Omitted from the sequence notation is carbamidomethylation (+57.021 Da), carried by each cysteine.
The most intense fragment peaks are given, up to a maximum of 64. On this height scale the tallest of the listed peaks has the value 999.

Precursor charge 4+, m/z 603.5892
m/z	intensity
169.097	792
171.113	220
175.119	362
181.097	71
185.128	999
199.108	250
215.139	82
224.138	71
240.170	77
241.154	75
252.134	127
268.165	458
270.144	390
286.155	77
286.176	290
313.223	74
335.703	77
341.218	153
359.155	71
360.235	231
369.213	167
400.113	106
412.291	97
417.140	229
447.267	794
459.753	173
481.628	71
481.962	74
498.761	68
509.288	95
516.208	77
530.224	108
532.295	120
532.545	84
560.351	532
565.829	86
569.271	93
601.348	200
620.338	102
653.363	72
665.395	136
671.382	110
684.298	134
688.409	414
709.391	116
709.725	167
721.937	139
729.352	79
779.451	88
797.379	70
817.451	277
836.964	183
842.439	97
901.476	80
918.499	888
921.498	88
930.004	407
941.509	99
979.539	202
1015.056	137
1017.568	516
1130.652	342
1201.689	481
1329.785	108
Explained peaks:
185.128: b2+
918.499: y8+
447.267: y4+
169.097: int. PA
560.351: y5+
1017.568: y9+
1201.689: y11+
268.165: b3-H2O+
688.409: y6+
930.004: y16++
270.144: int. TPA
175.119: y1+
1130.652: y10+
286.176: b3+
817.451: y7+
199.108: int. TP
360.235: y3+
417.140: int. WDD
171.113: int. AV
979.539: y17++
601.348: y11++
836.964: y15++
459.753: y8++
709.725: y19+++ M+1
369.213: int. TPAV
721.937: y13++
1015.056: y18++
665.395: y12++
684.298: int. PAVWDD
252.134: int. TPA-H2O
532.295: y19++++
709.391: y19+++
671.382: y6-NH3+
530.224: int. WDDL
1329.785: y12+
620.338: y16+++
412.291: int. KALV
509.288: y9++
569.271: int. PAVWD
921.498: y16-NH3++
779.451: y14++
565.829: y10++
532.545: y19++++ M+1
215.139: int. IT
901.476: y8-NH3+
335.703: y6-H2O++
516.208: int. VWDD
286.155: int. VW
481.962: y13+++ M+1
313.223: int. LKA
653.363: y17+++
181.097: int. TP-H2O
359.155: int. TEQ
224.138: y4++
481.628: y13+++
ID: AITPAVWDDLKALVTEQLSGKR
ID confidence: very strong
Runners-up: none found
PTMs: none
Elemental formula: C108H179N29O33
Monoisotopic mass: 2410.3220 Da
Intensity explained: 94%
Bond coverage: 19 of 21
Source protein: Phosphoenolpyruvate carboxykinase (ATP) (pckA, B6EGP7)
Protein positions: 96-117
Taxon: Aliivibrio salmonicida
Precursor neutral mass: 2410.328 Da

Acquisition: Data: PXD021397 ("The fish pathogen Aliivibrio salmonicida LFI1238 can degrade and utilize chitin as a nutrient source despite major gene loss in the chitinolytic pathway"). In terms of species, the sample is from Aliivibrio salmonicida LFI1238. Sample details: strain: LFI1238; medium: minimal medium with 1% beta-chitin as sole carbon source; time: mid-exponential phase. Proteolytic enzyme: trypsin. Instrument: Q Exactive, HCD.